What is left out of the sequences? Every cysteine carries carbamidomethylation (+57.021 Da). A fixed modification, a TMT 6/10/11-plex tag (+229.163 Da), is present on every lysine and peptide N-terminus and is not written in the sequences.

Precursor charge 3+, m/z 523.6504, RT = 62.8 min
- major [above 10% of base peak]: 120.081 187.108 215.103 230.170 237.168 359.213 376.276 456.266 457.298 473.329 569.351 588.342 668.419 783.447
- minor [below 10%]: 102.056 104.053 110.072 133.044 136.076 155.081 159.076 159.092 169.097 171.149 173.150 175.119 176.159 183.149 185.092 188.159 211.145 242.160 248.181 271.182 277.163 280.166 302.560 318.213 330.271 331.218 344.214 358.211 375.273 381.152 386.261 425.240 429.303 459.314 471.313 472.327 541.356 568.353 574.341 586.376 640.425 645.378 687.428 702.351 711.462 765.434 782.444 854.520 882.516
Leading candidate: EPLVDVVDPK
How sure: very high, 99%
Formula: C66[13C]8H123N13[15N]2O21
Monoisotopic mass: 1567.9227 Da
Mass error: +4.2 ppm
Share of listed intensity explained: 78%
Protein: Protein arginine N-methyltransferase 1 (Prmt1, Q9JIF0)
Observed mass: 1567.929 Da
Stretches of unproven order: V7-D8
Peak annotations: 102.056 immonium E | 183.149 PL-CO internal | 187.108 VD-CO internal | 211.145 PL internal | 215.103 VD internal | 230.170 cleaved tag | 237.168 y2^2 | 331.218 a1 | 344.214 y4^2 | 359.213 b1 | 376.276 y1 | 425.240 PLVD internal | 456.266 b2 | 473.329 y2 | 541.356 a3 | 569.351 b3 | 640.425 a4 | 668.419 b4 | 687.428 y4 | 765.434 b5-H2O | 783.447 b5 | 854.520 a6 | 882.516 b6

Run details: In terms of species, the sample is from Mus musculus. Sample conditions: material: skeletal muscle. Digestion: trypsin. The spectra were recorded on Q Exactive HF.